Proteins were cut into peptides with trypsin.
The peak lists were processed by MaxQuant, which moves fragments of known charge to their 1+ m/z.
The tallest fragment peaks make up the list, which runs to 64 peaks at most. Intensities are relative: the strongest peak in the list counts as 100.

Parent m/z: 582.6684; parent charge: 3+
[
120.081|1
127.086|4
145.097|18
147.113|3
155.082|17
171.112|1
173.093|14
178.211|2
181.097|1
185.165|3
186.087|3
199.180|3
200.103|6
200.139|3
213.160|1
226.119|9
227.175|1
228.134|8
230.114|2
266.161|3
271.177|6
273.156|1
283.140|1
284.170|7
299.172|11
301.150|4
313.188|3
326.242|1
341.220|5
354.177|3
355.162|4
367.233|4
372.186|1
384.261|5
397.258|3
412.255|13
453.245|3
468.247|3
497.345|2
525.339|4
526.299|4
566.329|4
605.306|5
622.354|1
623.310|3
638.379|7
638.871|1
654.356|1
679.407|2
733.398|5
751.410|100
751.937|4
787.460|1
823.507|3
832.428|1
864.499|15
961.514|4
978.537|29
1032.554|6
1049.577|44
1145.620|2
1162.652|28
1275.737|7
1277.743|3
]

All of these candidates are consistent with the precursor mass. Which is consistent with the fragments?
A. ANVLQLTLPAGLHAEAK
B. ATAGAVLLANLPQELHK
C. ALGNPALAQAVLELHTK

The answer is ATAGAVLLANLPQELHK, option B.

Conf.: firm, 99%
Fragment ions:
a2: 145.097
y1: 147.113
b2-H2O: 155.082
internal-AV: 171.112
b2: 173.093
internal-VL-CO: 185.165
internal-AN: 186.087
internal-LL-CO: 199.180
internal-AGA: 200.103
internal-NL-CO: 200.139
internal-VL: 213.160
b3-H2O: 226.119
internal-LL: 227.175
internal-NL: 228.134
internal-TAG: 230.114
y2-H2O: 266.161
a4: 273.156
b4-H2O: 283.140
y2: 284.170
internal-LAN: 299.172
b4: 301.150
internal-VLL: 326.242
internal-GAVL: 341.220
b5-H2O: 354.177
internal-PQE: 355.162
b5: 372.186
y3: 397.258
internal-LLAN: 412.255
b6-H2O: 453.245
internal-LPQE: 468.247
y4: 526.299
b7-H2O: 566.329
internal-PQELH: 605.306
y11^2: 638.379
y5: 654.356
b8-H2O: 679.407
y6-H2O: 733.398
y6: 751.410
y14^2: 751.937
y15^2: 787.460
y7: 864.499
y8-NH3: 961.514
y8: 978.537
y9-NH3: 1032.554
y9: 1049.577
y10-NH3: 1145.620
y10: 1162.652
y11: 1275.737